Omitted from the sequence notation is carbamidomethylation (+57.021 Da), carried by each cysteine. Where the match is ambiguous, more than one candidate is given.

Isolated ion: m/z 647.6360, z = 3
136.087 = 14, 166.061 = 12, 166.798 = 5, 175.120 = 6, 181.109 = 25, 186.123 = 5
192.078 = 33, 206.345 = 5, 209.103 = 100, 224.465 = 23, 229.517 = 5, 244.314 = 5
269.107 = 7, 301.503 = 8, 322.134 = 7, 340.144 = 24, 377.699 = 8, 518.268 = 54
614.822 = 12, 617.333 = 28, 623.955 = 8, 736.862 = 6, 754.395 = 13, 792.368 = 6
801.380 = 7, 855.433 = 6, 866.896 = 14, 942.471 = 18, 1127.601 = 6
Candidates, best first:
  AHMEEDTGKSTHVGGATGR: almost certain
Modified residues: none
Formula: C77H125N27O30S
Intensity explained: 77%
Bonds covered: 12 of 18
Residues the ladder does not order: E5-D6, G8-K9, G14-G18
Matched peaks: 175.12 -> y1; 518.27 -> y6; 617.33 -> y7; 754.40 -> y8; 377.70 -> y8^2+; 855.43 -> y9; 942.47 -> y10; 1127.60 -> y12; 614.82 -> y13^2+; 736.86 -> y15^2+; 801.38 -> y16^2+; 866.90 -> y17^2+; 623.96 -> y18^3+; 209.10 -> b2; 340.14 -> b3; 792.37 -> y16-18^2+; 322.13 -> b3-18; 181.11 -> a2; 186.12 -> int. GK; 269.11 -> int. HM

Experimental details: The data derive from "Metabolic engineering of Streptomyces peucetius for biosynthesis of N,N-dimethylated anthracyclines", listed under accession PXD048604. The sample is from Streptomyces peucetius subsp. caesius. Peptides were generated by digestion with trypsin. Setup: Q Exactive HF, HCD.